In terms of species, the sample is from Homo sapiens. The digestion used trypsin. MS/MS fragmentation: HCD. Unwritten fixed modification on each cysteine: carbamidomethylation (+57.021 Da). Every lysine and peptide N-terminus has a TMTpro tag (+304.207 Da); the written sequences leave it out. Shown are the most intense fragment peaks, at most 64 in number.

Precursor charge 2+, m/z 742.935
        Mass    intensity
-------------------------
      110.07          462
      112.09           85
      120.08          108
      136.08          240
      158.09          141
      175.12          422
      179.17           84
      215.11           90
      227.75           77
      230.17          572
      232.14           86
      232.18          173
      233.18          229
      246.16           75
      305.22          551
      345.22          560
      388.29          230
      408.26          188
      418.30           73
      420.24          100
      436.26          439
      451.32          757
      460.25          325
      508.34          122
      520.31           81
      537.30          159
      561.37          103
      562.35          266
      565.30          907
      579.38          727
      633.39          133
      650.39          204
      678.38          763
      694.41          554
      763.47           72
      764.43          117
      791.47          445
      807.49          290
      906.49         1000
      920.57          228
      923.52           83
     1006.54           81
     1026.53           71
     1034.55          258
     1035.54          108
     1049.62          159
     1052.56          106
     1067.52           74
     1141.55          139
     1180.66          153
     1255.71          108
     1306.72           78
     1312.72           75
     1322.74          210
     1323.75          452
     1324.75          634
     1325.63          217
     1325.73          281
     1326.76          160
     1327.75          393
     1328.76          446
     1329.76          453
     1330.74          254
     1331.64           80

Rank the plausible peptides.
MELLDQK [confident, 99%]

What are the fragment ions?
y1 +K (451.32); y2 +Q (579.38); y3 +D (694.41); y4 +L (807.49); y5 +L (920.57); y6 +E (1049.62); b1 +M (436.26); b2 +E (565.30); b3 +L (678.38); b4 +L (791.47); b5 +D (906.49); b6 +Q (1034.55); y2-18 (561.37); y2-17 (562.35); a1 (408.26); a2 (537.30); a3 (650.39); intact tag (305.22)

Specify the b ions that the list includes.
b1, b2, b3, b4, b5 and b6.

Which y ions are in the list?
y1, y2, y3, y4, y5 and y6.

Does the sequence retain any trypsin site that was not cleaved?
No.